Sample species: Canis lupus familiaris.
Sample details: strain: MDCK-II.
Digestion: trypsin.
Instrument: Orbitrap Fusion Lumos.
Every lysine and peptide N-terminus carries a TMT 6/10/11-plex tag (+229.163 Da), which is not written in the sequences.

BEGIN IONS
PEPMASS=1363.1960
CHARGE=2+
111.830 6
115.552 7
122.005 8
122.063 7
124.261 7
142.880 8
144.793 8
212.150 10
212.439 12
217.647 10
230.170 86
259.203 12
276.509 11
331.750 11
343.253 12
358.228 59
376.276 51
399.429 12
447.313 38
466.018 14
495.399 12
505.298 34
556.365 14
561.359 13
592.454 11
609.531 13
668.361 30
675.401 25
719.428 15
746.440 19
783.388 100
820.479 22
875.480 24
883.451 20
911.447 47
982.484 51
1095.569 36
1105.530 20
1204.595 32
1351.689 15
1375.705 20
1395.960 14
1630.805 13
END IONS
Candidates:
1. QFYDQALQQAVVDDEANNAK | 0.99
PTMs: only the fixed ones
Formula: C113[13C]8H187N29[15N]2O40
Calculated mass: 2724.3761 Da
Mass error: +0.5 ppm
Intensity explained: 71%
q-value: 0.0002
Neutral mass: 2724.377 Da
Residues whose order the peaks leave open: A10-V11
Annotation:
376.276	y1
447.313	y2
561.359	y3
675.401	y4
746.440	y5
875.480	y6
1105.530	y8
1204.595	y9
358.228	b1
505.298	b2
668.361	b3
783.388	b4
911.447	b5
982.484	b6
1095.569	b7
1351.689	b9
883.451	a5
230.170	whole tag